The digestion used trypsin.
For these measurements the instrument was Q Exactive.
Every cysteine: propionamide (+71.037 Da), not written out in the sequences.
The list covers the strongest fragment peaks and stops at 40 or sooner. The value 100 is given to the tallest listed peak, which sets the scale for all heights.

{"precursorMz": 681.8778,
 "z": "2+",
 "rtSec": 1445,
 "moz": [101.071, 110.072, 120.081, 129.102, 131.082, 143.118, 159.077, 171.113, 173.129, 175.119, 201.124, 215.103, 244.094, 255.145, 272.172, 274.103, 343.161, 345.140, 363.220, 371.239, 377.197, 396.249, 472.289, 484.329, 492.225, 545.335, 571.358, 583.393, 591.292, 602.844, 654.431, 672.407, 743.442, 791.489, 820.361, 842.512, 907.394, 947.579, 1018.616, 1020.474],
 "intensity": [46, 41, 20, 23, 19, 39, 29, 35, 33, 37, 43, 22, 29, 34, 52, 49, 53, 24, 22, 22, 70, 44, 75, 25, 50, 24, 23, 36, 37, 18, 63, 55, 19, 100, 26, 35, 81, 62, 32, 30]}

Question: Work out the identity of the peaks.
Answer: 175.119 (y1 +R) | 272.172 (y2 +P) | 371.239 (y3 +V) | 484.329 (y4 +I) | 583.393 (y5 +V) | 654.431 (y6 +A) | 791.489 (y7 +H) | 396.249 (y7++) | 947.579 (y9 +GV) | 1018.616 (y10 +A) | 545.335 (y11++ +A) | 602.844 (y12++ +D) | 159.077 (b2 +SA) | 274.103 (b3 +D) | 345.140 (b4 +A) | 255.145 (y2-NH3) | 131.082 (a2) | 143.118 (int(AV-CO)) | 171.113 (int(AV)) | 110.072 (imm H)

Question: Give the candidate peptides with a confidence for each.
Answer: SADAAGVHAVIVPR
Estimated probability: 0.99

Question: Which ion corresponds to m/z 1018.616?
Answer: The annotation at m/z 1018.616 is y10, which stands for the last 10 residues (AGVHAVIVPR), charge 1+.